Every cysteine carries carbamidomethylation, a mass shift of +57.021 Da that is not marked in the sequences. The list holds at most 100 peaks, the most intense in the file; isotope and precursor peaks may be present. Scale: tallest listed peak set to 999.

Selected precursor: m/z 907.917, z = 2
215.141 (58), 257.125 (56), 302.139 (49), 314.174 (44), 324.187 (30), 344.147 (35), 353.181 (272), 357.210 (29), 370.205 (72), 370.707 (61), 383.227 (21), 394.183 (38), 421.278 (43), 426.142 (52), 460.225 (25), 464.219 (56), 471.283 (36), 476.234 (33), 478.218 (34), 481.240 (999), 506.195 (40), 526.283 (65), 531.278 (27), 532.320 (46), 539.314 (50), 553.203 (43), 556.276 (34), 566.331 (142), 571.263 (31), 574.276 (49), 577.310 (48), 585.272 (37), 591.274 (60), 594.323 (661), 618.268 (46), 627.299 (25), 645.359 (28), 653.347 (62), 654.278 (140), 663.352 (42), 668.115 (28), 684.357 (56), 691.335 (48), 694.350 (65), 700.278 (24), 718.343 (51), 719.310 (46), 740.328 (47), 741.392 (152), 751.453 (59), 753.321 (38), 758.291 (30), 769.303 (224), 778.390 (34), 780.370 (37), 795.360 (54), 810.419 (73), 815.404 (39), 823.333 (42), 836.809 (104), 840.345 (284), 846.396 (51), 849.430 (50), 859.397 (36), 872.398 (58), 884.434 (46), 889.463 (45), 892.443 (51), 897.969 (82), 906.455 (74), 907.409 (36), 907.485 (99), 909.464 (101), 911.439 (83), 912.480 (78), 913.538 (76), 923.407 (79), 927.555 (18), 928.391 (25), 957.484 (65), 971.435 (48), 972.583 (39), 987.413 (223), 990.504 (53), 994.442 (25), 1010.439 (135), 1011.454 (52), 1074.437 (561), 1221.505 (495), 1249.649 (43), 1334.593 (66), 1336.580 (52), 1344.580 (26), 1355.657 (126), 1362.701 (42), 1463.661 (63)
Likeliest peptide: (pyro)-QIQQLFSFADEM(ox)SGSK, 99%
Mods: cyclisation to pyroglutamate on the N-terminus and oxidation on M12
Chemical formula: C79H119N19O28S
Calculated mass: 1813.8193 Da
Explained intensity: 55%
Cleavages seen: 8 of 15
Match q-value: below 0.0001
Neutral mass: 1813.819 Da
Residues whose order the peaks leave open: Q1-Q3, E11-K16
Explained peaks:
- internal QQ, 257.125
- b3, 353.181
- b4, 481.240
- a5, 566.331
- b5, 594.323
- y6, 654.278
- b6, 741.392
- y7, 769.303
- b7-H2O, 810.419
- y8, 840.345
- y9-CH4SO, 923.407
- b8-H2O, 957.484
- y9, 987.413
- y10-CH4SO, 1010.439
- y10, 1074.437
- y11, 1221.505
- y12, 1334.593

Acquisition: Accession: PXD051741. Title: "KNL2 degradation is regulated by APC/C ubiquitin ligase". The sample under study is from Arabidopsis thaliana. Recorded for this sample: extract: IgG bead affinity purification, in-gel tryptic digest. Proteins were cut into peptides with trypsin. The mass spectrometer was maXis.